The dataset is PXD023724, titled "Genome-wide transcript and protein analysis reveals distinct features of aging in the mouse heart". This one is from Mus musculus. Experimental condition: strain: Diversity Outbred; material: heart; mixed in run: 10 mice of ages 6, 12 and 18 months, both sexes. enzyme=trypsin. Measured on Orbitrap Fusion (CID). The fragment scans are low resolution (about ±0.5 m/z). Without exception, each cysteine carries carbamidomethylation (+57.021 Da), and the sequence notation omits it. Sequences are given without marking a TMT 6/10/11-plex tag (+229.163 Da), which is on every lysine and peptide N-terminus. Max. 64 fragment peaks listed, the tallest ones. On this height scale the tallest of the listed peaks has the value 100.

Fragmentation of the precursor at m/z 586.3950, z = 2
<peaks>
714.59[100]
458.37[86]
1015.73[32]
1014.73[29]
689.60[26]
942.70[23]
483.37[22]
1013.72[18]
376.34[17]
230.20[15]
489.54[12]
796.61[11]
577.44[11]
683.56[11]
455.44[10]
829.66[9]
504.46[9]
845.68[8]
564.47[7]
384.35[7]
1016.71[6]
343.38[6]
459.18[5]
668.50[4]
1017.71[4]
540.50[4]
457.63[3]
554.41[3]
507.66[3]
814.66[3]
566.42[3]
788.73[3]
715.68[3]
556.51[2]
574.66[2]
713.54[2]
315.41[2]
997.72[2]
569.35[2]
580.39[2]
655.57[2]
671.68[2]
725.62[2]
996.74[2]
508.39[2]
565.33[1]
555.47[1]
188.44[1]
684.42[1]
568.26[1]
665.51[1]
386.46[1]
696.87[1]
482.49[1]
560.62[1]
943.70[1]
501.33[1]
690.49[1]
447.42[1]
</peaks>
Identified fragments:
y1 +K	376.34
y2 +L	489.54
y4 +TV	689.60
y5 +V	788.73
y6 +G	845.68
b2 +PG	384.35
b3 +V	483.37
b5 +TV	683.56
b6 +L	796.61
b4-H2O	566.42
a3	455.44
a4	556.51
precursor-H2O++	577.44
b5 isotope	684.42
y4 isotope	690.49
Best hit: PGVTVLK, 95%
PTMs: only the fixed ones
Molecular formula: C49[13C]8H100N10[15N]2O13
Mass error: +1.1 ppm
Protein: Myosin-binding protein C, cardiac-type (Mybpc3, Q3UIK0)
Protein positions: 2-8
Observed mass: 1170.775 Da
Order taken from the database: T4-V5